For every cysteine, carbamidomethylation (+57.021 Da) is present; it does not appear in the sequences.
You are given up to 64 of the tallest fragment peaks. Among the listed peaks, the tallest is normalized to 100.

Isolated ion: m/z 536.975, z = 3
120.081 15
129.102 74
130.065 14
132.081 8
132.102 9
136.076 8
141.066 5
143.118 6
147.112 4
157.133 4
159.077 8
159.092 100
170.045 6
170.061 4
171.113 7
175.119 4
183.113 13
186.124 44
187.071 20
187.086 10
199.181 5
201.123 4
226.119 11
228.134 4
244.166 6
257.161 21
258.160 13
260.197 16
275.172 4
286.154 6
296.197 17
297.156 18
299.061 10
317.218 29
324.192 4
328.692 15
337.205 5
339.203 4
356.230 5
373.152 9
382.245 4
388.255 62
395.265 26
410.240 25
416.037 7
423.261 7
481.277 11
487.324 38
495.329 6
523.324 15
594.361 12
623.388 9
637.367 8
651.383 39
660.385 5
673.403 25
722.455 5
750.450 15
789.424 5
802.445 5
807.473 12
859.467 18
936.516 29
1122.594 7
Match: LPQALAGVGEWVAGKI
Assignment confidence: 99%
PTMs: none
Formula: C75H121N19O20
Calculated monoisotopic mass: 1607.9035 Da
Intensity explained: 72%
Backbone bonds with an ion: 13 of 15
Protein: Alanine--tRNA ligase (alaS, Q0K823)
Species: Cupriavidus necator
Observed mass: 1607.903 Da
Order not fixed by the main ion series: L1-Q3
Labelled peaks:
132.10,y1
143.12,internal VA-CO
159.08,internal GE-CO
159.09,imm(W)
171.11,internal VA
186.12,internal GK
187.07,internal GE
226.12,internal PQ
228.13,internal AGV
244.17,y5++
257.16,internal AGK
258.16,internal WV-CO
260.20,y2
286.15,internal WV
297.16,internal PQA
317.22,y3
328.69,y6-NH3++
337.21,y6++
339.20,b3
356.23,internal VAGK
373.15,internal GEW
382.25,a4
388.26,y4
410.24,b4
481.28,internal PQALA
487.32,y5
495.33,a5
523.32,b5
594.36,b6
623.39,a7
651.38,b7
673.40,y6
722.46,a8
750.45,b8
802.45,y7
807.47,b9
859.47,y8
936.52,b10
1122.59,b11

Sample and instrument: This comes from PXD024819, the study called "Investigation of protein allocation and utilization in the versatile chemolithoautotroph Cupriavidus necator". In terms of species, the sample is from Cupriavidus necator H16. Experimental condition: strain: H16 (DSM 428); genome: GCA_000009285.2; material: whole cells; setting: chemostat steady state; medium: minimal medium, ammonium limitation (fructose carbon source); dilution rate: 0.20 per hour. Digestion enzyme: trypsin. Spectra were recorded on Q Exactive HF using HCD fragmentation.